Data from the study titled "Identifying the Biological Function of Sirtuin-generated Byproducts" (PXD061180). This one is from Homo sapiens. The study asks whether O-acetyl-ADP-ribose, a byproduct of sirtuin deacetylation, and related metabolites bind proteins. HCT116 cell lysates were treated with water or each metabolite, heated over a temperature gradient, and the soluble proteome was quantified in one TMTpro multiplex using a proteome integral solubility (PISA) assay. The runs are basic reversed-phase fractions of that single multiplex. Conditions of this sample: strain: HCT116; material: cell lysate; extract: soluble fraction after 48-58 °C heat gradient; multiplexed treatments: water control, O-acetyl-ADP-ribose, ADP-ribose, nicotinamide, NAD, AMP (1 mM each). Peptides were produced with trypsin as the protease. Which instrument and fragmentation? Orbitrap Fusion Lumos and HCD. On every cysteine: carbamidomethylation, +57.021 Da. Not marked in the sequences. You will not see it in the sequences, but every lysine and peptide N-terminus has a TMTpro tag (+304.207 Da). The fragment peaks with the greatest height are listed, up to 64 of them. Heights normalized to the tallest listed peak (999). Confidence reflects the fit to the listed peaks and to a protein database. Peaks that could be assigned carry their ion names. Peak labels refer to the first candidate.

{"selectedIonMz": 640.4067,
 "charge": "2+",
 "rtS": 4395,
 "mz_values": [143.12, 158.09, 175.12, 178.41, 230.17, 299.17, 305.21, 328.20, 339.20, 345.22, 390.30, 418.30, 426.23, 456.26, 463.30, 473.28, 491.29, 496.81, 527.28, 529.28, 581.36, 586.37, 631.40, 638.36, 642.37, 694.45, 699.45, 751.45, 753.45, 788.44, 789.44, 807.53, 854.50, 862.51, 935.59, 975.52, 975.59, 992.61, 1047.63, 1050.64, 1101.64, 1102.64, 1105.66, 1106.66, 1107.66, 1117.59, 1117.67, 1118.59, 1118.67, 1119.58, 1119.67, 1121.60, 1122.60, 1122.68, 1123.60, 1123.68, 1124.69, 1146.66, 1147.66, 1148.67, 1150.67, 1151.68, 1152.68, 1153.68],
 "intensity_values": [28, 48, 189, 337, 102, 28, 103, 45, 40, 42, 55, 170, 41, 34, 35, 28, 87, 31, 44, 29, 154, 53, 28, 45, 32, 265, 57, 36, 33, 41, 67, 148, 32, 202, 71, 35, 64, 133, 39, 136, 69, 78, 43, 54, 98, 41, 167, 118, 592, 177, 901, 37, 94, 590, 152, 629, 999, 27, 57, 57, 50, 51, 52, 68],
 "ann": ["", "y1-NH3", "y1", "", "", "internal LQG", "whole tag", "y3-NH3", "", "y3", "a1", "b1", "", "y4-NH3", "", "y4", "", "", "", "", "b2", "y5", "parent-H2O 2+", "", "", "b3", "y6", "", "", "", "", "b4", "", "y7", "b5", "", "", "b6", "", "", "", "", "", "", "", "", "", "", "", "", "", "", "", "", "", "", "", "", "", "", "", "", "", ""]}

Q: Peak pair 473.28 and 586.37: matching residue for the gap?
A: The distance between the peaks is 113.09, which fits the residue mass of leucine or isoleucine (L/I), 113.08.

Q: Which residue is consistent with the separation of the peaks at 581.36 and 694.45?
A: Here the gap is 113.09, a match for leucine or isoleucine (L/I) with its residue mass of 113.08.

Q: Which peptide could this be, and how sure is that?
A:
  LYLLQGIR (99%)

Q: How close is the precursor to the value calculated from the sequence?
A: Theoretical m/z = 640.4065, thus error = +0.3 ppm.

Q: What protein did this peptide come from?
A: NEDD8 ultimate buster 1 (NUB1, Q9Y5A7), residues 342 to 349.